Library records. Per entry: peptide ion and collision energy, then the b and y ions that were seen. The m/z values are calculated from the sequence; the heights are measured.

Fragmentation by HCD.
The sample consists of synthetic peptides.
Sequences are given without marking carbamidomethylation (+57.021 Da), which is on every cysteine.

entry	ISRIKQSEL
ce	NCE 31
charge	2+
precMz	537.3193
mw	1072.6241
质荷比 | 相对强度 | 归属
:-: | :-: | :-:
132.102 | 7 | y1
201.123 | 7 | b2
261.145 | 7 | y2
348.177 | 10 | y3
357.224 | 15 | b3
363.735 | 12 | b6²⁺
407.251 | 18 | b7²⁺
437.261 | 4 | y7²⁺
470.309 | 14 | b4
471.772 | 100 | b8²⁺
476.235 | 8 | y4
480.777 | 85 | y8²⁺
598.404 | 41 | b5
604.330 | 7 | y5
717.414 | 7 | y6
726.462 | 36 | b6
813.494 | 15 | b7
942.537 | 8 | b8
960.547 | 14 | y8

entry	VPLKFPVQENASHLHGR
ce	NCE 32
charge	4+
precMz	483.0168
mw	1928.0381
质荷比 | 相对强度 | 归属
:-: | :-: | :-:
175.119 | 14 | y1
197.128 | 27 | b2
232.140 | 25 | y2
241.645 | 5 | y4²⁺
293.192 | 2 | b5²⁺
310.175 | 15 | y5²⁺
310.213 | 2 | b3
341.718 | 13 | b6²⁺
353.691 | 8 | y6²⁺
369.199 | 49 | y3
383.523 | 1 | y10³⁺
389.209 | 9 | y7²⁺
446.231 | 21 | y8²⁺
448.897 | 12 | y12³⁺
482.283 | 37 | y4
483.261 | 63 | b13³⁺
497.920 | 7 | y13³⁺
510.752 | 22 | y9²⁺
540.618 | 18 | y14³⁺
574.781 | 32 | y10²⁺
578.313 | 10 | y15³⁺
585.376 | 6 | b5
610.664 | 19 | y16³⁺
619.342 | 18 | y5
624.316 | 16 | y11²⁺
672.842 | 100 | y12²⁺
706.374 | 15 | y6
746.376 | 56 | y13²⁺
777.411 | 9 | y7
810.424 | 18 | y14²⁺
866.966 | 4 | y15²⁺
891.454 | 13 | y8
1020.497 | 8 | y9
1148.556 | 6 | y10
1247.624 | 2 | y11
1344.677 | 2 | y12

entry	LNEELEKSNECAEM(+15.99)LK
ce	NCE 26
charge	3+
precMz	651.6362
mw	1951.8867
质荷比 | 相对强度 | 归属
:-: | :-: | :-:
147.113 | 3 | y1
228.134 | 40 | b2
260.197 | 2 | y2
357.177 | 12 | b3
384.175 | 3 | y6²⁺
407.232 | 4 | y3
448.696 | 1 | y7²⁺
486.219 | 7 | b4
505.718 | 1 | y8²⁺
536.275 | 7 | y4
593.783 | 3 | b10²⁺
599.304 | 2 | b5
607.312 | 14 | y5
613.281 | 16 | y10²⁺
677.802 | 34 | y11²⁺
728.346 | 2 | b6
734.345 | 63 | y12²⁺
767.343 | 16 | y6
798.866 | 48 | y13²⁺
863.387 | 100 | y14²⁺
896.385 | 5 | y7
903.898 | 2 | b15²⁺
920.409 | 47 | y15²⁺
943.473 | 1 | b8
1010.428 | 3 | y8
1097.460 | 8 | y9
1225.555 | 2 | y10

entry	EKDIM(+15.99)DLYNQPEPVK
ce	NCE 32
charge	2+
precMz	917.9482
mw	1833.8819
质荷比 | 相对强度 | 归属
:-: | :-: | :-:
147.113 | 29 | y1
246.181 | 5 | y2
258.145 | 14 | b2
343.234 | 100 | y3
373.172 | 30 | b3
472.277 | 5 | y4
486.256 | 11 | b4
569.329 | 67 | y5
633.291 | 7 | b5
697.388 | 3 | y6
748.318 | 9 | b6
811.431 | 30 | y7
853.427 | 5 | y14²⁺
861.402 | 5 | b7
974.494 | 48 | y8
1024.466 | 5 | b8
1087.578 | 25 | y9
1138.509 | 4 | b9
1202.605 | 39 | y10
1266.567 | 13 | b10
1349.641 | 23 | y11
1462.725 | 5 | y12
1492.662 | 5 | b12

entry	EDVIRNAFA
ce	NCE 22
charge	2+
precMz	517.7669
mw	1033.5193
质荷比 | 相对强度 | 归属
:-: | :-: | :-:
237.123 | 100 | y2
245.077 | 41 | b2
308.160 | 4 | y3
344.145 | 31 | b3
346.198 | 2 | y6²⁺
364.190 | 2 | b6²⁺
395.732 | 10 | y7²⁺
399.709 | 64 | b7²⁺
422.203 | 5 | y4
457.229 | 6 | b4
473.243 | 61 | b8²⁺
578.305 | 48 | y5
613.330 | 7 | b5
691.389 | 43 | y6
727.373 | 5 | b6
790.457 | 24 | y7
798.410 | 84 | b7
905.484 | 4 | y8
945.479 | 11 | b8

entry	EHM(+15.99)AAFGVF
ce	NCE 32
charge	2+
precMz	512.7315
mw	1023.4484
质荷比 | 相对强度 | 归属
:-: | :-: | :-:
166.086 | 100 | y1
265.155 | 7 | y2
267.109 | 7 | b2
278.613 | 1 | b5²⁺
380.658 | 3 | b7²⁺
414.144 | 12 | b3
485.181 | 14 | b4
556.218 | 22 | b5
703.287 | 12 | b6
760.308 | 58 | b7
859.377 | 15 | b8

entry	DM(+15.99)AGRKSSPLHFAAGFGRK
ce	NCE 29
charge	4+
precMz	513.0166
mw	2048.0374
质荷比 | 相对强度 | 归属
:-: | :-: | :-:
147.113 | 15 | y1
263.070 | 20 | b2
282.666 | 5 | y5²⁺
318.185 | 5 | y6²⁺
360.235 | 5 | y3
399.533 | 35 | b11³⁺
400.893 | 5 | y11³⁺
427.238 | 30 | y8²⁺
448.556 | 30 | b12³⁺
472.235 | 40 | b13³⁺
495.767 | 15 | y9²⁺
495.914 | 15 | b14³⁺
514.921 | 5 | b15³⁺
530.266 | 15 | b10²⁺
553.646 | 10 | y15³⁺
564.325 | 40 | y5
572.653 | 20 | y16³⁺
596.332 | 100 | y17³⁺
598.796 | 80 | b11²⁺
600.835 | 15 | y11²⁺
635.362 | 60 | y6
644.352 | 5 | y12²⁺
645.344 | 15 | y18³⁺
672.330 | 5 | b12²⁺
687.867 | 10 | y13²⁺
706.399 | 45 | y7
853.468 | 15 | y8

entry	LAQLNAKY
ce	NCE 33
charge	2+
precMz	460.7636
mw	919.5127
质荷比 | 相对强度 | 归属
:-: | :-: | :-:
182.081 | 100 | y1
185.128 | 42 | b2
310.176 | 30 | y2
313.187 | 18 | b3
368.703 | 2 | y6²⁺
381.213 | 15 | y3
495.256 | 23 | y4
608.340 | 31 | y5
611.351 | 3 | b6
736.399 | 27 | y6
807.436 | 44 | y7

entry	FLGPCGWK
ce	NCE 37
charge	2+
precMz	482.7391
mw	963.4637
质荷比 | 相对强度 | 归属
:-: | :-: | :-:
147.113 | 20 | y1
261.160 | 13 | b2
318.181 | 1 | b3
324.152 | 13 | y5²⁺
333.192 | 15 | y2
352.663 | 2 | y6²⁺
390.214 | 26 | y3
409.205 | 5 | y7²⁺
550.244 | 17 | y4
647.297 | 24 | y5
704.318 | 100 | y6
817.403 | 16 | y7

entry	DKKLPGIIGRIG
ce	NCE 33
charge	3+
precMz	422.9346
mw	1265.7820
质荷比 | 相对强度 | 归属
:-: | :-: | :-:
189.123 | 4 | y2
244.129 | 4 | b2
258.169 | 13 | y5²⁺
291.684 | 2 | b5²⁺
320.195 | 8 | b6²⁺
345.224 | 3 | y3
372.224 | 4 | b3
376.737 | 6 | b7²⁺
391.748 | 9 | y8²⁺
402.246 | 99 | y4
485.308 | 11 | b4
512.337 | 1 | y10²⁺
515.330 | 100 | y5
628.414 | 7 | y6
639.382 | 9 | b6
685.436 | 13 | y7
752.466 | 7 | b7
782.488 | 4 | y8

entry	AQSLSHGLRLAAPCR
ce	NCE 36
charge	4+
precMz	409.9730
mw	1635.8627
质荷比 | 相对强度 | 归属
:-: | :-: | :-:
175.119 | 26 | y1
200.103 | 9 | b2
216.605 | 4 | y3²⁺
335.150 | 5 | y2
384.214 | 32 | y10³⁺
413.224 | 11 | y11³⁺
422.235 | 4 | y7²⁺
432.202 | 26 | y3
478.777 | 8 | y8²⁺
503.239 | 18 | y4
507.287 | 100 | y9²⁺
574.277 | 21 | y5
575.817 | 37 | y10²⁺
619.333 | 99 | y11²⁺
675.875 | 9 | y12²⁺
687.361 | 23 | y6
719.391 | 10 | y13²⁺

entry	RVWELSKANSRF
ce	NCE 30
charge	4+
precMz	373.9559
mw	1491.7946
质荷比 | 相对强度 | 归属
:-: | :-: | :-:
166.086 | 16 | y1
221.632 | 6 | b3²⁺
256.177 | 49 | b2
322.187 | 3 | y2
361.701 | 26 | y6²⁺
362.201 | 10 | b9³⁺
405.217 | 55 | y7²⁺
409.219 | 9 | y3
442.256 | 40 | b3
450.259 | 1 | b7²⁺
461.759 | 27 | y8²⁺
523.262 | 32 | y4
526.280 | 12 | y9²⁺
571.299 | 29 | b4
594.299 | 100 | y5
722.394 | 13 | y6
809.426 | 18 | y7